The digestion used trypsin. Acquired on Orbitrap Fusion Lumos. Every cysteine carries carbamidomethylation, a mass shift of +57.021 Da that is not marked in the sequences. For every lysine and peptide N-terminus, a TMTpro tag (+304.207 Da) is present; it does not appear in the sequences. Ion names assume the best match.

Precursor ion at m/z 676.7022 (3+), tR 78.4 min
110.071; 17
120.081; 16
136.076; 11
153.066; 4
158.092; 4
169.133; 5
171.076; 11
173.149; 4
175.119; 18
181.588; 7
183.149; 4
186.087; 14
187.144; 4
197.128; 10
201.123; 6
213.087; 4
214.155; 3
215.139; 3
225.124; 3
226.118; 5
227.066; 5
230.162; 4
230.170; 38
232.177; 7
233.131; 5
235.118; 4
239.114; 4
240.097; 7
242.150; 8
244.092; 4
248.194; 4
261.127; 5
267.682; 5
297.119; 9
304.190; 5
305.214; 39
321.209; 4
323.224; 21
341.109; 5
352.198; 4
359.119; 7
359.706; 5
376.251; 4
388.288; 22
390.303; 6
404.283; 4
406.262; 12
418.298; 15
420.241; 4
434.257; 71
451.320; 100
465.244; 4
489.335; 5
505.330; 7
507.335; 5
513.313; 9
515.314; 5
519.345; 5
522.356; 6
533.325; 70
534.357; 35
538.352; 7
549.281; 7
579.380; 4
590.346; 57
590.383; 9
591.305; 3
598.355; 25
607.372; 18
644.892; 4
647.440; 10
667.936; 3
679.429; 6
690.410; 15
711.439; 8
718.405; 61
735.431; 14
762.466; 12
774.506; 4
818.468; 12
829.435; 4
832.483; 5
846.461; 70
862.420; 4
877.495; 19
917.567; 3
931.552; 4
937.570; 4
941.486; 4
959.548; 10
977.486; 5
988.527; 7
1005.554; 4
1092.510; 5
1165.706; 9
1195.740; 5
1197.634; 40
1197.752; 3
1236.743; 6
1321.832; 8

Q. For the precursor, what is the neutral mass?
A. Applying (m/z − 1.00728) × 3 yields 2027.085 Da.

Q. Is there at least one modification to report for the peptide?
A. Yes, record oxidation on M11.

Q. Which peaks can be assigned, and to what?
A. 451.320 y1, 434.257 b1, 846.461 b5, 533.325 b2, 718.405 b4, 590.346 b3, 305.214 tag ion, 534.357 y2-CH4SO, 598.355 y2, 877.495 y5-CH4SO, 690.410 a4, 186.087 int. GQ, 406.262 a1, 818.468 a5, 762.466 y4-CH4SO, 959.548 b6, 647.440 y3-CH4SO, 242.150 int. QL, 711.439 y3, 359.119 int. QDD, 505.330 a2, 515.314 b2-H2O, 261.127 int. LM[+15.9949], 233.131 int. LM[+15.9949]-CO, 829.435 b5-NH3, 941.486 y5, 931.552 a6, 158.092 int. GQ-CO, 1005.554 y6-CH4SO, 244.092 int. QD, 214.155 int. QL-CO

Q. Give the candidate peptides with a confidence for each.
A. EVGQQLQDDLM[+15.9949]K
Confidence: 0.99
Other candidates: nothing close